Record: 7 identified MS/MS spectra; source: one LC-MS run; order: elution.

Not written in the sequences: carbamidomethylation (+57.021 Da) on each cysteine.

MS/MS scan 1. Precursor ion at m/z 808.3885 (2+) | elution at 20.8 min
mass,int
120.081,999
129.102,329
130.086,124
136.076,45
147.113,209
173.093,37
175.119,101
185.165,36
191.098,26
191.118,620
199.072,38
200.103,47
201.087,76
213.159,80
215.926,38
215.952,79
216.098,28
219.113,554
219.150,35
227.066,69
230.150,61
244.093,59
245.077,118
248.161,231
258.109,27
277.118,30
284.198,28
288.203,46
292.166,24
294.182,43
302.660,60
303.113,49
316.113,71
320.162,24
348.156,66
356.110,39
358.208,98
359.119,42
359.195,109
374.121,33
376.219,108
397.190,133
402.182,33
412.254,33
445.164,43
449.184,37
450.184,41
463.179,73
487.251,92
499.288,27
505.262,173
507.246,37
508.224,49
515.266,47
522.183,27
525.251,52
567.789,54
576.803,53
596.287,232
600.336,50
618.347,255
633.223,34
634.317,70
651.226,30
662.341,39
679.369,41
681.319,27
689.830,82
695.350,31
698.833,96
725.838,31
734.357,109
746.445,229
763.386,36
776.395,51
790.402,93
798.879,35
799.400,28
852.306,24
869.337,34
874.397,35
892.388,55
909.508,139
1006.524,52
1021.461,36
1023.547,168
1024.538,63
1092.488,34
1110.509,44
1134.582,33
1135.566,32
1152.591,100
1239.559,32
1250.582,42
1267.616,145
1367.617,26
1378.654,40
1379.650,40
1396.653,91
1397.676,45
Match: FAEDENYKLEQTK picked at isotope +1 (prob. 0.99)
Calculated monoisotopic mass: 1613.7573 Da
Organism: Echinococcus multilocularis
Stretches of unproven order: none
Assigned peaks: [(147.113, "y1"), (248.161, "y2"), (376.219, "y3"), (505.262, "y4"), (618.347, "y5"), (746.445, "y6"), (909.508, "y7"), (1023.547, "y8"), (1152.591, "y9"), (576.803, "y9²⁺"), (1267.616, "y10"), (634.317, "y10²⁺"), (1396.653, "y11"), (698.833, "y11²⁺"), (734.357, "y12²⁺"), (219.113, "b2"), (348.156, "b3"), (463.179, "b4"), (869.337, "b7"), (1110.509, "b9"), (1239.559, "b10"), (1367.617, "b11"), (129.102, "y1-H2O"), (130.086, "y1-NH3"), (230.150, "y2-H2O"), (358.208, "y3-H2O"), (359.195, "y3-NH3"), (487.251, "y4-H2O"), (600.336, "y5-H2O"), (1006.524, "y8-NH3"), (1134.582, "y9-H2O"), (1135.566, "y9-NH3"), (567.789, "y9-H2O²⁺"), (1250.582, "y10-NH3"), (1378.654, "y11-H2O"), (1379.650, "y11-NH3"), (689.830, "y11-H2O²⁺"), (852.306, "b7-NH3"), (1092.488, "b9-H2O"), (725.838, "b12-H2O²⁺"), (191.118, "a2"), (320.162, "a3"), (798.879, "parent-H2O²⁺"), (173.093, "int. AE-CO"), (201.087, "int. AE"), (216.098, "int. EN-CO"), (227.066, "int. ED-H2O"), (244.093, "int. EN"), (245.077, "int. ED"), (258.109, "int. EQ"), (292.166, "int. YK"), (316.113, "int. AED"), (356.110, "int. EDE-H2O"), (359.119, "int. DEN"), (374.121, "int. EDE"), (499.288, "int. KLEQ"), (522.183, "int. DENY"), (120.081, "immonium F"), (136.076, "immonium Y")]

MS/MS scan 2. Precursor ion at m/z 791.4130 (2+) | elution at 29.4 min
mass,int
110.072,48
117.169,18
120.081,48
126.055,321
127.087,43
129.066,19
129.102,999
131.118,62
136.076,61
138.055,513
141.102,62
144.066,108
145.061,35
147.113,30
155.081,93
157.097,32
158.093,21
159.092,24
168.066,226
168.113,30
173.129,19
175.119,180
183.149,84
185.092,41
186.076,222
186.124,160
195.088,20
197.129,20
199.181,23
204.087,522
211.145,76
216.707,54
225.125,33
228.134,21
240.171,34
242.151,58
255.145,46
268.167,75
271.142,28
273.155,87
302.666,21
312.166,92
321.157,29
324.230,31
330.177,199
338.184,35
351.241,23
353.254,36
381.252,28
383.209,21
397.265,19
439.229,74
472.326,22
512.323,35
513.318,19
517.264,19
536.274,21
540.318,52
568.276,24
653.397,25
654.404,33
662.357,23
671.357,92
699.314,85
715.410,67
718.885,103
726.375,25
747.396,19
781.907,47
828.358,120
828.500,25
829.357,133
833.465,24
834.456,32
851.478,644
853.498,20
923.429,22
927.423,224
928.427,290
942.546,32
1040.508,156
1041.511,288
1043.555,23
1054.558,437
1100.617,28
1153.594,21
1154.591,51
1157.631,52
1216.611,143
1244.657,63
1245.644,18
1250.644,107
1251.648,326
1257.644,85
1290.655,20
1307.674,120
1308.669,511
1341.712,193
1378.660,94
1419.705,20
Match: SGKGPIIVEMETYR picked at isotope +2 (prob. 0.99)
Calculated monoisotopic mass: 1578.8076 Da
Organism: Echinococcus multilocularis
Stretches of unproven order: S1-G2
Assigned peaks: [(175.119, "y1"), (338.184, "y2"), (439.229, "y3"), (568.276, "y4"), (699.314, "y5"), (828.358, "y6"), (927.423, "y7"), (1040.508, "y8"), (1153.594, "y9"), (1250.644, "y10"), (1307.674, "y11"), (145.061, "b2"), (273.155, "b3"), (330.177, "b4"), (540.318, "b6"), (653.397, "b7"), (158.093, "y1-NH3"), (321.157, "y2-NH3"), (1290.655, "y11-NH3"), (255.145, "b3-H2O"), (312.166, "b4-H2O"), (512.323, "a6"), (781.907, "parent-NH3²⁺"), (136.076, "immonium Y"), (654.404, "b7 iso1"), (829.357, "y6 iso1"), (928.427, "y7 iso1"), (1041.511, "y8 iso1"), (1154.591, "y9 iso1"), (1251.648, "y10 iso1"), (1308.669, "y11 iso1")]

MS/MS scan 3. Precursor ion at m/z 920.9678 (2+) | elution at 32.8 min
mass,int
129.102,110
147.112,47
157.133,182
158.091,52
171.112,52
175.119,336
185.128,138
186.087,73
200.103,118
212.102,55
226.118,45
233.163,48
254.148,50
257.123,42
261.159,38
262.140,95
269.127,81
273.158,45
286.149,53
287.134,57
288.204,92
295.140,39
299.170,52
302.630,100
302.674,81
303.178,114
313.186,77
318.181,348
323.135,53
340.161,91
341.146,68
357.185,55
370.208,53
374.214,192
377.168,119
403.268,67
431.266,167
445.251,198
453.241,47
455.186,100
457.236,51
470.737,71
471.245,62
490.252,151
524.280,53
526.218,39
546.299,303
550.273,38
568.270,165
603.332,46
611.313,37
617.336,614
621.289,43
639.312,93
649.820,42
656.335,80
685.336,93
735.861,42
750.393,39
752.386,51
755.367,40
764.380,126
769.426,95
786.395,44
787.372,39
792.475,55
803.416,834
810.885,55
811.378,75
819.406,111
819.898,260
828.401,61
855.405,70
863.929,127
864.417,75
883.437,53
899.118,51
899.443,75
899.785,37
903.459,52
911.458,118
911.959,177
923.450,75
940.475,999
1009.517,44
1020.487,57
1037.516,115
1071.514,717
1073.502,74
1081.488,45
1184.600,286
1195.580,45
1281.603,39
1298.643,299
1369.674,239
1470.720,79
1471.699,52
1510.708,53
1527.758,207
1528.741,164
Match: LAQGTANLMHWATAAQR picked at isotope +1 (prob. 0.99)
Calculated monoisotopic mass: 1838.9210 Da
Organism: Echinococcus multilocularis
Stretches of unproven order: none
Assigned peaks: [(175.119, "y1"), (303.178, "y2"), (374.214, "y3"), (445.251, "y4"), (546.299, "y5"), (617.336, "y6"), (803.416, "y7"), (940.475, "y8"), (470.737, "y8²⁺"), (1071.514, "y9"), (1184.600, "y10"), (1298.643, "y11"), (649.820, "y11²⁺"), (1369.674, "y12"), (685.336, "y12²⁺"), (1470.720, "y13"), (735.861, "y13²⁺"), (1527.758, "y14"), (764.380, "y14²⁺"), (828.401, "y15²⁺"), (863.929, "y16²⁺"), (185.128, "b2"), (313.186, "b3"), (370.208, "b4"), (656.335, "b7"), (769.426, "b8"), (1037.516, "b10"), (158.091, "y1-NH3"), (286.149, "y2-NH3"), (357.185, "y3-NH3"), (786.395, "y7-NH3"), (923.450, "y8-NH3"), (1281.603, "y11-NH3"), (1510.708, "y14-NH3"), (755.367, "y14-H2O²⁺"), (819.406, "y15-H2O²⁺"), (819.898, "y15-NH3²⁺"), (855.405, "y16-NH3²⁺"), (453.241, "b5-H2O"), (524.280, "b6-H2O"), (639.312, "b7-NH3"), (752.386, "b8-NH3"), (883.437, "b9-NH3"), (1020.487, "b10-NH3"), (157.133, "a2"), (1009.517, "a10"), (911.458, "parent-H2O²⁺"), (911.959, "parent-NH3²⁺"), (186.087, "int. QG"), (200.103, "int. AQ"), (257.123, "int. AQG"), (287.134, "int. QGT"), (299.170, "int. ANL"), (455.186, "int. MHW"), (568.270, "int. LMHW")]

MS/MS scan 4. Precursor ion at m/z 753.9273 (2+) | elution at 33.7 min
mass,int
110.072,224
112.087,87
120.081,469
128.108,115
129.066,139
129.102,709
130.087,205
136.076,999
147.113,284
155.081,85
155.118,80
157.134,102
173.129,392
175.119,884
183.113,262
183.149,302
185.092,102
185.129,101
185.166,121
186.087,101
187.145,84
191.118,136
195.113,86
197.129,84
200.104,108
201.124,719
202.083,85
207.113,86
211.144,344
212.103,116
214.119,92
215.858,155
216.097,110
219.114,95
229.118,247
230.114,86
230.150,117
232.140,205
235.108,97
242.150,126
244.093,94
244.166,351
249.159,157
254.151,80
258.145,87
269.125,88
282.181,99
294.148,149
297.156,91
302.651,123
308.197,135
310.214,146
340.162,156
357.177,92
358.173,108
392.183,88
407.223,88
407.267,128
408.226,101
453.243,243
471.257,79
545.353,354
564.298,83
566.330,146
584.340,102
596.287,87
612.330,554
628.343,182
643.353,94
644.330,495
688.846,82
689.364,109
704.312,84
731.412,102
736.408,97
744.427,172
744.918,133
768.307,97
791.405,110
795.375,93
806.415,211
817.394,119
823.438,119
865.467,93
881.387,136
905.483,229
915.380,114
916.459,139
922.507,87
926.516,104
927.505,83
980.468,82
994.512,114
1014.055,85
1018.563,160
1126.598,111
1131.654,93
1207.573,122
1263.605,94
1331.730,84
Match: GAAGTLLVYDITRR picked at isotope +1 (prob. 0.99)
Calculated monoisotopic mass: 1504.8362 Da
Organism: Echinococcus multilocularis
Stretches of unproven order: G1-A2, G4-T5, Y9-D10, I11-R13
Assigned peaks: [(175.119, "y1"), (545.353, "y4"), (823.438, "y6"), (922.507, "y7"), (129.066, "b2"), (200.104, "b3"), (358.173, "b5"), (471.257, "b6"), (584.340, "b7"), (1331.730, "b13"), (643.353, "y5-NH3"), (806.415, "y6-NH3"), (905.483, "y7-NH3"), (1018.563, "y8-NH3"), (1131.654, "y9-NH3"), (340.162, "b5-H2O"), (453.243, "b6-H2O"), (566.330, "b7-H2O"), (744.427, "parent-H2O²⁺"), (744.918, "parent-NH3²⁺"), (212.103, "int. AGT-H2O"), (230.114, "int. AGT"), (392.183, "int. YDI"), (112.087, "immonium R-NH3"), (136.076, "immonium Y")]

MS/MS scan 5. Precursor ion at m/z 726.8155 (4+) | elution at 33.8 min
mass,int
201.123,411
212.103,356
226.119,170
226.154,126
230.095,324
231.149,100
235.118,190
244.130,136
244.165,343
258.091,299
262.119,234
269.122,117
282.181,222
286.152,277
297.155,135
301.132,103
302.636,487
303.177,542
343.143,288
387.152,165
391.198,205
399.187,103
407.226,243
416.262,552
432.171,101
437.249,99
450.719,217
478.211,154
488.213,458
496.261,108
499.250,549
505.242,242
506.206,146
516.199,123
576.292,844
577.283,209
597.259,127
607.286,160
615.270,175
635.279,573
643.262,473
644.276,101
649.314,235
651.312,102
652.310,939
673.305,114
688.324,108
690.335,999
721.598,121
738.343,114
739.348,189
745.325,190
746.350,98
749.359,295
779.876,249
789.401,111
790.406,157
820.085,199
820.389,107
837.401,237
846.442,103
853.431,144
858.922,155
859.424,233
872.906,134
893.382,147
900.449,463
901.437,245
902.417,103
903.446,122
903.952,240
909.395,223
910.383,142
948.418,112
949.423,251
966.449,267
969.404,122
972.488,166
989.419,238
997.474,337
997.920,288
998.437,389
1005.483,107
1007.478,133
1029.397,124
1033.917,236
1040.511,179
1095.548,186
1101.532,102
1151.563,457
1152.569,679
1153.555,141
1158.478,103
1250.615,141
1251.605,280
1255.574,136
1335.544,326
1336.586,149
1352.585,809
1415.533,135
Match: KDFNFPCPNMYHPSSDEFNCIQR picked at isotope +1 (prob. 0.99)
Calculated monoisotopic mass: 2902.2262 Da
Organism: Echinococcus multilocularis
Stretches of unproven order: K1-D2, P8-Y11, P13-D16
Assigned peaks: [(303.177, "y2"), (416.262, "y3"), (576.292, "y4"), (690.335, "y5"), (837.401, "y6"), (966.449, "y7"), (1352.585, "y11"), (745.325, "y12²⁺"), (997.920, "y16²⁺"), (244.130, "b2"), (391.198, "b3"), (505.242, "b4"), (652.310, "b5"), (749.359, "b6"), (909.395, "b7"), (969.404, "b16²⁺"), (1033.917, "b17²⁺"), (910.383, "b22³⁺"), (286.152, "y2-NH3"), (673.305, "y5-NH3"), (820.389, "y6-NH3"), (949.423, "y7-NH3"), (1335.544, "y11-NH3"), (226.119, "b2-H2O"), (488.213, "b4-NH3"), (635.279, "b5-NH3"), (989.419, "b8-NH3"), (212.103, "int. PN"), (230.095, "int. PC-CO"), (235.118, "int. HP"), (258.091, "int. PC"), (262.119, "int. FN"), (301.132, "int. YH"), (343.143, "int. PNM"), (387.152, "int. PSSD"), (432.171, "int. MYH"), (506.206, "int. PNMY"), (643.262, "int. PNMYH")]

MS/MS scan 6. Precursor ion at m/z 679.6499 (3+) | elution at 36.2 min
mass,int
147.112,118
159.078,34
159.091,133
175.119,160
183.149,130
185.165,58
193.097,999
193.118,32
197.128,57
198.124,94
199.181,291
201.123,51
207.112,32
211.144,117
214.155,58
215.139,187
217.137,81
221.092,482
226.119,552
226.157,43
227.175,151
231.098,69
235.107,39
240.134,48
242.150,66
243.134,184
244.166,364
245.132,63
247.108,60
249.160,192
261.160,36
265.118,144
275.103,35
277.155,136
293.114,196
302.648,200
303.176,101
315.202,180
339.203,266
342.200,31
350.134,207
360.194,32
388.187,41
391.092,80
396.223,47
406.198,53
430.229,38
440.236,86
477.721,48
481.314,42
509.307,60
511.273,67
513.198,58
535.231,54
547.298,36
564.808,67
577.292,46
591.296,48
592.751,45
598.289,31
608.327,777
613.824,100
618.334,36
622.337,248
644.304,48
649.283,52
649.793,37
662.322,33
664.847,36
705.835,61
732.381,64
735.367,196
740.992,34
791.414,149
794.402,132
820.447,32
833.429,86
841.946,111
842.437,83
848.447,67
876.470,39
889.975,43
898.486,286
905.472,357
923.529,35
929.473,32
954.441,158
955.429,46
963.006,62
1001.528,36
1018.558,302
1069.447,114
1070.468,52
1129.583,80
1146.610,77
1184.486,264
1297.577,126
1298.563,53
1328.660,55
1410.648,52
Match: GYEYIIIDDCWPAHQR picked at isotope +1 (prob. 0.99)
Calculated monoisotopic mass: 2034.9258 Da
Stretches of unproven order: G1-Y2
Assigned peaks: [(175.119, "y1"), (303.176, "y2"), (440.236, "y3"), (511.273, "y4"), (608.327, "y5"), (794.402, "y6"), (954.441, "y7"), (477.721, "y7²⁺"), (1069.447, "y8"), (535.231, "y8²⁺"), (1184.486, "y9"), (592.751, "y9²⁺"), (1297.577, "y10"), (649.283, "y10²⁺"), (1410.648, "y11"), (705.835, "y11²⁺"), (221.092, "b2"), (350.134, "b3"), (513.198, "b4"), (591.296, "y5-NH3"), (193.097, "a2"), (342.200, "int. IID"), (388.187, "int. EYI-H2O"), (391.092, "int. DDC"), (406.198, "int. EYI"), (159.091, "immonium W")]

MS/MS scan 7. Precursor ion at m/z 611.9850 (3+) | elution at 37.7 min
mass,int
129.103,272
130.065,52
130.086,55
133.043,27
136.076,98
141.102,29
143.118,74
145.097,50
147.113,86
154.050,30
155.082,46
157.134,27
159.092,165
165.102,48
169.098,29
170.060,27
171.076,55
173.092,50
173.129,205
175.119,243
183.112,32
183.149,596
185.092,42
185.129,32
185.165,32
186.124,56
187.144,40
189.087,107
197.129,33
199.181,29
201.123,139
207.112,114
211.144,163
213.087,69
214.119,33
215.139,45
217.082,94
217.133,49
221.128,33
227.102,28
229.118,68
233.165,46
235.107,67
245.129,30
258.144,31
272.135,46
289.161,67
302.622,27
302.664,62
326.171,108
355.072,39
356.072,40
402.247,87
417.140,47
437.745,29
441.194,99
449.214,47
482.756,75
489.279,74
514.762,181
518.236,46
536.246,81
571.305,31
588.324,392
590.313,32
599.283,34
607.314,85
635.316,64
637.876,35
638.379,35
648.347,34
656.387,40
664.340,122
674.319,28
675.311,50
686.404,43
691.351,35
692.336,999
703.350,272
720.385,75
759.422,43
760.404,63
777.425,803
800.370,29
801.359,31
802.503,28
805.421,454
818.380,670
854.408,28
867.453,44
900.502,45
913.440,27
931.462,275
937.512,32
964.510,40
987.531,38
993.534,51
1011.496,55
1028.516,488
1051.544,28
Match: RYESVGIPIDDWINR picked at isotope +1 (prob. 0.99)
Calculated monoisotopic mass: 1831.9217 Da
Organism: Echinococcus multilocularis
Stretches of unproven order: R1-E3
Assigned peaks: [(175.119, "y1"), (289.161, "y2"), (402.247, "y3"), (588.324, "y4"), (703.350, "y5"), (818.380, "y6"), (931.462, "y7"), (1028.516, "y8"), (514.762, "y8²⁺"), (571.305, "y9²⁺"), (449.214, "b3"), (536.246, "b4"), (635.316, "b5"), (692.336, "b6"), (805.421, "b7"), (272.135, "y2-NH3"), (800.370, "y6-H2O"), (801.359, "y6-NH3"), (1011.496, "y8-NH3"), (518.236, "b4-H2O"), (675.311, "b6-NH3"), (664.340, "a6"), (777.425, "a7"), (183.149, "int. IP-CO"), (189.087, "int. ES-CO"), (201.123, "int. ID-CO"), (211.144, "int. IP"), (217.082, "int. ES"), (229.118, "int. ID"), (326.171, "int. PID"), (417.140, "int. DDW"), (136.076, "immonium Y"), (159.092, "immonium W")]

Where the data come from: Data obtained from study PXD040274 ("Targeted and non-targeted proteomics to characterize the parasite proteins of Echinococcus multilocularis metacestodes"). Origin (species): Echinococcus multilocularis. Vesicle tissue lysed in 8 M urea, reduced, alkylated, short SDS-PAGE, lane cut into five slices, in-gel trypsin digestion; nanoLC C18 40-min gradient on Q Exactive, data-dependent top-10 label-free acquisition. Sample conditions: material: metacestode vesicle tissue; method: nanoLC C18, Q Exactive, data-dependent label-free. Protease: trypsin. Method used for fragmentation: HCD.